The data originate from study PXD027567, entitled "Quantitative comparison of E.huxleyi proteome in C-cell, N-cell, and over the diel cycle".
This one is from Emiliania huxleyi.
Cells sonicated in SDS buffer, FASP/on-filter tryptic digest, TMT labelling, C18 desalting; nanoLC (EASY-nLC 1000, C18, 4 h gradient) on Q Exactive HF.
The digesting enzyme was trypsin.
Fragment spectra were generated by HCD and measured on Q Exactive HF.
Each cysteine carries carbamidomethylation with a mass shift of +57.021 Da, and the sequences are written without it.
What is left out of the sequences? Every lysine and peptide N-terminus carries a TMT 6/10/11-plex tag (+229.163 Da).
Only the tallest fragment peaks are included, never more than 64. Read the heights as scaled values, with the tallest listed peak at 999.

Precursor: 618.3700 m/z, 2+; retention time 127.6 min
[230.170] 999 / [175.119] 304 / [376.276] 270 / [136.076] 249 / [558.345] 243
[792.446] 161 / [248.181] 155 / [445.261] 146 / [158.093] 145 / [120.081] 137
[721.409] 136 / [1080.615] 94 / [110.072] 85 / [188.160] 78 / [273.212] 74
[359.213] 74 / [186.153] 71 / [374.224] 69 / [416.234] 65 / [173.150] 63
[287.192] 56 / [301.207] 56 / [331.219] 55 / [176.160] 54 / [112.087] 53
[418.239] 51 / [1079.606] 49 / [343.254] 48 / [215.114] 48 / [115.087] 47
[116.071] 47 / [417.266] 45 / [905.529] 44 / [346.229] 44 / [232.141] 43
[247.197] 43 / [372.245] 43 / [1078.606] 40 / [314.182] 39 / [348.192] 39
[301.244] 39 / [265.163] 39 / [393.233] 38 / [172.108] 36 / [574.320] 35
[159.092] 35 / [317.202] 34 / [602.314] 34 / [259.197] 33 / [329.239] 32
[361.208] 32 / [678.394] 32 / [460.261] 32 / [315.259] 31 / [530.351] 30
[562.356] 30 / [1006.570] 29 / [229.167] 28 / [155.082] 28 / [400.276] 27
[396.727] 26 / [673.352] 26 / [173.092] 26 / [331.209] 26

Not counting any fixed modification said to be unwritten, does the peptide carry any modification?
No reportable modification.

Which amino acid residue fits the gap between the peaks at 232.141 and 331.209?
The peaks are 99.068 apart, matching valine (V) with residue mass 99.068.

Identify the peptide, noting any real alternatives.
GSAIYAIVGR
Probability: 0.99

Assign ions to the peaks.
230.170 intact tag, 175.119 y1, 136.076 Imm-Y, 558.345 b4, 792.446 b6, 445.261 b3, 158.093 y1-NH3, 721.409 b5, 374.224 b2, 287.192 b1, 112.087 Imm-R-NH3, 215.114 y2-NH3, 417.266 a3, 905.529 b7, 346.229 a2, 232.141 y2, 314.182 y3-NH3, 348.192 int(AIY), 259.197 a1, 678.394 y6, 530.351 a4, 331.209 y3

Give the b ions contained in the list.
b1, b2, b3, b4, b5, b6 and b7.